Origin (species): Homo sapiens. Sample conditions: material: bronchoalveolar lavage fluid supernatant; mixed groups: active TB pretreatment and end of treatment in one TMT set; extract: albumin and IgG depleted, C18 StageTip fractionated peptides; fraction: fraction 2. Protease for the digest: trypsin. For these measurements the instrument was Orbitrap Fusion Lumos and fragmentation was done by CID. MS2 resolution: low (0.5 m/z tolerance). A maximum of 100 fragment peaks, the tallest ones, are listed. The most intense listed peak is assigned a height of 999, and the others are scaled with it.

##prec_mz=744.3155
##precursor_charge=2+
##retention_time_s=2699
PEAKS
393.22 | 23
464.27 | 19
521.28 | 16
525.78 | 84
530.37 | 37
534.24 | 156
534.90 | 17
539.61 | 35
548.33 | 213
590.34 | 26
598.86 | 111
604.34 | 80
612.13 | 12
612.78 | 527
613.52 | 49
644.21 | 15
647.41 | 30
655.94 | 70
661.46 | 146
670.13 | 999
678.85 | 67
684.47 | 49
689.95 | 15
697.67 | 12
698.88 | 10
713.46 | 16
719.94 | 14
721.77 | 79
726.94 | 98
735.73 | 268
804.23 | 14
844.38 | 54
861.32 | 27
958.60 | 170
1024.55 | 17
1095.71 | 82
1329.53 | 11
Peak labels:
y4: 530.37
y9²⁺ or b7²⁺: 548.33
b8²⁺: 612.78
b9²⁺: 670.13
b4: 684.47
prec-H2O²⁺: 735.73
b5: 844.38
b6: 958.60
b7 or y9: 1095.71
Best candidate: [TMT6plex]-YAGYC[Carbamidomethyl]NHENM (99%)
Molecular formula: C60[13C]4H91N16[15N]O20S2; Mass error: -0.5 ppm; Bond coverage: 5 of 9; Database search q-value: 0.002; Taxon: Homo sapiens; Precursor neutral mass: 1486.616 Da; Peptide ends: one end was not made by the enzyme; Residues whose order the peaks leave open: Y1-Y4, H7-E8